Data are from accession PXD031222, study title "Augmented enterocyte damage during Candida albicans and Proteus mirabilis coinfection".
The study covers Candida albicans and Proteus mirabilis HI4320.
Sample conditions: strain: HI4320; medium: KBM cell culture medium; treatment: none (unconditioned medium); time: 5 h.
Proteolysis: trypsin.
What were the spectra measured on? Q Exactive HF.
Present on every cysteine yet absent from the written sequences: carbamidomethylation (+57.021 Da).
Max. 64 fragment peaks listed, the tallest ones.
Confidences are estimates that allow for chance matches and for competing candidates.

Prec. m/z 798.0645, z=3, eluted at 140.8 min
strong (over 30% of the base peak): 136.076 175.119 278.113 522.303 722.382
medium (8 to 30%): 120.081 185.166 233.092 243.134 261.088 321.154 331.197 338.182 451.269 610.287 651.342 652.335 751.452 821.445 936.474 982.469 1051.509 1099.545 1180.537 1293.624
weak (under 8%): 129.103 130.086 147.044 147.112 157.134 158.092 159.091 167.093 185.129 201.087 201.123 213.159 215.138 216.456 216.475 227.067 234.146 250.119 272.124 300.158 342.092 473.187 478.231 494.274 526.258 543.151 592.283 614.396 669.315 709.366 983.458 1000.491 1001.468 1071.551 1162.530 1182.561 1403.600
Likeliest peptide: YNLSQGHSLVIEDDVAEALYR (prob. 99%)
Modified residues: none
Calculated mass: 2391.1707 Da
Explained intensity: 75%
Backbone bonds with an ion: 14 of 20
Protein's organism: Proteus mirabilis
Stretches of unproven order: Y1-N2, L3-S4, Q5-L9
Ion assignments: {"136.076": "immonium Y", "722.382": "y6+", "278.113": "b2+", "522.303": "y4+", "175.119": "y1+", "651.342": "y5+", "936.474": "y8+", "1051.509": "y9+", "821.445": "y7+", "1099.545": "b10+", "1180.537": "y10+", "1293.624": "y11+", "261.088": "b2-NH3+", "338.182": "y2+", "321.154": "y2-NH3+", "185.166": "int. LV-CO", "451.269": "y3+", "243.134": "int. IE", "982.469": "b9-H2O+", "158.092": "y1-NH3+", "1000.491": "b9+", "272.124": "int. AEA", "213.159": "int. LV", "983.458": "b9-NH3+", "473.187": "int. IEDD", "1162.530": "y10-H2O+", "201.123": "int. LS", "526.258": "y9++", "1071.551": "a10+", "478.231": "b4+", "300.158": "int. VAE", "215.138": "int. IE-CO", "250.119": "a2+", "201.087": "int. AE", "157.134": "int. AL-CO", "185.129": "int. AL"}